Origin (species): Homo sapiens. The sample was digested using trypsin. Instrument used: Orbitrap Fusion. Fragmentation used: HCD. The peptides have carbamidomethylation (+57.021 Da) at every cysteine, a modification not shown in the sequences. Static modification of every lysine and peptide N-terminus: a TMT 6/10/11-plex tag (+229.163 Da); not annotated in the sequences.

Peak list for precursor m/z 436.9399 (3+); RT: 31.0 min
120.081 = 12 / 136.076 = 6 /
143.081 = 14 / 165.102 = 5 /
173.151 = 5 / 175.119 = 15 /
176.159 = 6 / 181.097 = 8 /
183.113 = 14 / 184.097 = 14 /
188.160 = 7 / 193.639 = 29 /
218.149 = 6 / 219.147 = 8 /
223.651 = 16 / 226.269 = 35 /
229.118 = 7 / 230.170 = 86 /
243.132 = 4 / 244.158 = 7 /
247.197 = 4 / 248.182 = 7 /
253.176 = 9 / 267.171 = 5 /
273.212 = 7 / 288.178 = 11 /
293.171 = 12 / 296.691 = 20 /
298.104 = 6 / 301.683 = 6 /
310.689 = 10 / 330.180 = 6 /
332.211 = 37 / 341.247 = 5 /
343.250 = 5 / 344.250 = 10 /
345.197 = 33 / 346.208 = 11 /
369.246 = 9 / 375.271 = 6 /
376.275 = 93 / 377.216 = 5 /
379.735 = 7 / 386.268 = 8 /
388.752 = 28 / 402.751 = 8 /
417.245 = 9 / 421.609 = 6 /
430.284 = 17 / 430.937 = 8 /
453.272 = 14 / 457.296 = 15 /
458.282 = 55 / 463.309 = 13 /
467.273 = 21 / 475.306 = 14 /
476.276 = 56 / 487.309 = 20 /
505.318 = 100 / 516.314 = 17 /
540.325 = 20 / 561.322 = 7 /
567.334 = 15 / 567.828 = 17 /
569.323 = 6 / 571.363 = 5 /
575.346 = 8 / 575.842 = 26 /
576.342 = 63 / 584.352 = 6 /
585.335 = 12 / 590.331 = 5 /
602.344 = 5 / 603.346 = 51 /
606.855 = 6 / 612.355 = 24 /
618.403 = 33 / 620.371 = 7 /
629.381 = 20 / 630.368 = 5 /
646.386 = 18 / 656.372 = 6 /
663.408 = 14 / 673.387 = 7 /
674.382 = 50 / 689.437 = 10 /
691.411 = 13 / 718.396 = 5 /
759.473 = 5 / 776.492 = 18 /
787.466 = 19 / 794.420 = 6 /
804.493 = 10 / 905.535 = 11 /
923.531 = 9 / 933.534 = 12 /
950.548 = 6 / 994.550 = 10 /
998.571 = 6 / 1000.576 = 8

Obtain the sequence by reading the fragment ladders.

The 3+ precursor at m/z 436.9399 corresponds to a neutral mass of 1307.798 Da.

y ions read from the C-terminal end; the starting point is water plus a proton (19.018):
y1 376.275: +357.257 = K(+229.16)
y2 505.318: +129.043 = E
y3 618.403: +113.085 = L/I
y4 689.437: +71.034 = A
y6 923.531: +234.094 = a gap that may be A + Y, or F + S, or H + P (this step gives no order)
Spacing between the final y ion and MH+: 385.27 = R with the terminal +229.16

For the b series, read from the N-terminus and start from a proton (1.007):
b1 386.268: +385.261 = R with the terminal +229.16
b3 620.371: +234.103 = a gap that may be A + Y, or F + S, or H + P (this step gives no order)
b4 691.411: +71.040 = A
b5 804.493: +113.082 = L/I
b6 933.534: +129.041 = E
The last b ion falls 357.26 short of MH+ minus water, which corresponds to K(+229.16)

Together the steps give R[gap 234.103]ALEK, with each open stretch written as its mass. Read L as L or I.

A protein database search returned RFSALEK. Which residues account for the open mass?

- FS: calculated 234.100, observed 234.103
The peptide's calculated mass is 1307.797 Da.

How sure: 0.99
Labelled peaks: {"y1": 376.275, "y2": 505.318, "y3": 618.403, "y4": 689.437, "y6": 923.531, "b1": 386.268, "b1^2": 193.639, "b2^2": 267.171, "b3": 620.371, "b3^2": 310.689, "b4": 691.411, "b4^2": 346.208, "b5": 804.493, "b5^2": 402.751, "b6": 933.534, "b6^2": 467.273, "y2-H2O": 487.309, "y2-H2O^2": 244.158, "y5-H2O^2": 379.735, "y6-H2O": 905.535, "y6-H2O^2": 453.272, "b2-NH3": 516.314, "b3-NH3": 603.346, "b3-H2O^2": 301.683, "b4-NH3": 674.382, "b5-NH3": 787.466, "a5": 776.492, "precursor-H2O^3": 430.937, "imm. F": 120.081, "tag ion": 230.170}